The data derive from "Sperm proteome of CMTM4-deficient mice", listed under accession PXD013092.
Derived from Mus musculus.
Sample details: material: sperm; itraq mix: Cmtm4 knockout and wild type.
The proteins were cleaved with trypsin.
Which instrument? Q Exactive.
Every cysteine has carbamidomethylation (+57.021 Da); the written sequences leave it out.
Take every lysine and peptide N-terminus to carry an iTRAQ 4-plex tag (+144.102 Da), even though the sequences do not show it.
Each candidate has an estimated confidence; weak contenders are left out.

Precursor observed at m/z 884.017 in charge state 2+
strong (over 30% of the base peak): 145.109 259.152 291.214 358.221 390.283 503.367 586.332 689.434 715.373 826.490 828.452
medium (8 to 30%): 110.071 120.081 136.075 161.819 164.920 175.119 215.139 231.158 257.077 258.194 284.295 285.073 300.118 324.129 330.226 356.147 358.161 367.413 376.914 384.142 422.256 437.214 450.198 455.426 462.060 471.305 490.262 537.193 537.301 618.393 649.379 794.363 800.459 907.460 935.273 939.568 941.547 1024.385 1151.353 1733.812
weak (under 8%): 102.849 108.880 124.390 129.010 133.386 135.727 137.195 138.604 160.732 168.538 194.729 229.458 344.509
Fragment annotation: y1 +K (291.214), y2 +V (390.283), y3 +L (503.367), y4 +D (618.393), y5 +A (689.434), y6 +H (826.490), y7 +L (939.568), b1 +N (259.152), b2 +V (358.221), b3 +L (471.305), b4 +D (586.332), b5 +E (715.373), b6 +L (828.452), b7 +L (941.547), a1 (231.158), a2 (330.226), a6 (800.459), HAD internal (324.129), LDE internal (358.161), LHAD internal (437.214), imm H (110.071), cleaved tag (145.109)
Proposed peptide: NVLDELLHADLVK (very high)
Molecular formula: C74[13C]6H135N19[15N]2O23; Calculated mass: 1766.0182 Da; Share of listed intensity explained: 68%; Cleavages seen: 12 of 12; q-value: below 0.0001; Protein: EF-hand domain-containing family member B (Efhb, Q8CDU5); Species: Mus musculus; Precursor neutral mass: 1766.019 Da; Order taken from the database: none